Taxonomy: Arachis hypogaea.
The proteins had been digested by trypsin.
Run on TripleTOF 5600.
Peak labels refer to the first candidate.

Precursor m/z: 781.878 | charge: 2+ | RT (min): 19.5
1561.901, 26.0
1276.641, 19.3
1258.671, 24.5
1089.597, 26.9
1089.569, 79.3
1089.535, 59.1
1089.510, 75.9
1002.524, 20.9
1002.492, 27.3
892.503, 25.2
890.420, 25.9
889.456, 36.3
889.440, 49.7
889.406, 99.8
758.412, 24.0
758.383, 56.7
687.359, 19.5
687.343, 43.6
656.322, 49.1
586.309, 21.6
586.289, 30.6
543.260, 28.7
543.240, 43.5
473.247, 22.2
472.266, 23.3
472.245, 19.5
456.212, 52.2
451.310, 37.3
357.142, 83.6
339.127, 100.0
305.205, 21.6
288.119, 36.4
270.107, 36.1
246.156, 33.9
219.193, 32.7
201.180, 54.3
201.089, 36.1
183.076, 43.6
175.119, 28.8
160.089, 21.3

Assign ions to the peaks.
* 175.119 = y1
* 246.156 = y2
* 472.245 = y4
* 586.289 = y5
* 687.343 = y6
* 758.383 = y7
* 889.406 = y8
* 1002.492 = y9
* 1089.535 = y10
* 201.089 = b2
* 288.119 = b3
* 183.076 = b2-H2O
* 270.107 = b3-H2O
* 357.142 = b4-H2O
* 456.212 = b5-H2O
* 543.240 = b6-H2O
* 656.322 = b7-H2O

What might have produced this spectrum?
(ac)-SASSVSIMATNPEAR
Probability correct: 99%

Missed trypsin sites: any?
Zero.

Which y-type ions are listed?
y1, y2, y4, y5, y6, y7, y8, y9 and y10.